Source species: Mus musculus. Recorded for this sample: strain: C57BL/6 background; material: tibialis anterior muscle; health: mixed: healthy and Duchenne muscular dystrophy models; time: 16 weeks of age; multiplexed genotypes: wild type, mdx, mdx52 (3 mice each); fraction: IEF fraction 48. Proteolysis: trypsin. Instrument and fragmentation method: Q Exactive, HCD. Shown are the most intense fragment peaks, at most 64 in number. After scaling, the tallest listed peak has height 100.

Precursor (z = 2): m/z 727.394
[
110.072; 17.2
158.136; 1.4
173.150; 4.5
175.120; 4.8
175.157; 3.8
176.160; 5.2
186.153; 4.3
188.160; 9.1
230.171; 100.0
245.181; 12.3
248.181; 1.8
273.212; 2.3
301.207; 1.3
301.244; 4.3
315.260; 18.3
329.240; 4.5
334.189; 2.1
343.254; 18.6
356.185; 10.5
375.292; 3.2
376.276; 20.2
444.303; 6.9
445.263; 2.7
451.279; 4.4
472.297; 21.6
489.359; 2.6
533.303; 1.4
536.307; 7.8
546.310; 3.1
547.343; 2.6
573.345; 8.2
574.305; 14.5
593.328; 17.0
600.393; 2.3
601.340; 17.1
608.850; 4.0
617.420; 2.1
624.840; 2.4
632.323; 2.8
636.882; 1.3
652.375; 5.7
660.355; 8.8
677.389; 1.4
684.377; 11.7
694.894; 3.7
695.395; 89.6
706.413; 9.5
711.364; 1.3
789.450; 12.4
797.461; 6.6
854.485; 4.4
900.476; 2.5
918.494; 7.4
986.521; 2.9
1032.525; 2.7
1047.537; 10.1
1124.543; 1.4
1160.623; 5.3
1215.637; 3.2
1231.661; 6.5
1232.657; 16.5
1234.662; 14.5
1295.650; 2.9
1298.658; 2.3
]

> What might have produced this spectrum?
[+229.1629]-LEEM[+15.9949]LGC[+57.0215]K[+229.1629]
ID confidence: firm
Alternatives: nothing close

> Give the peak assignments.
m/z 376.276: y(1) +K[+229.1629]
m/z 536.307: y(2) +C[+57.0215]
m/z 593.328: y(3) +G
m/z 706.413: y(4) +L
m/z 343.254: b(1) +[+229.1629]-L
m/z 472.297: b(2) +E
m/z 601.340: b(3) +E
m/z 789.450: y(5)-CH4SO
m/z 918.494: y(6)-CH4SO
m/z 1047.537: y(7)-CH4SO
m/z 684.377: b(4)-CH4SO
m/z 797.461: b(5)-CH4SO
m/z 854.485: b(6)-CH4SO
m/z 900.476: b(6)-H2O
m/z 315.260: a(1)
m/z 444.303: a(2)
m/z 573.345: a(3)
m/z 695.395: p-CH4SO++
m/z 230.171: tag ion

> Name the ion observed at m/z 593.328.
The peak at m/z 593.328 comes from y(3), that is, the last 3 residues (GCK), charge 1+.

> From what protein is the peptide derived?
Dihydroxyacetone phosphate acyltransferase (Gnpat, P98192), residues 660 to 667.

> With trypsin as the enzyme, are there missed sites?
No, none.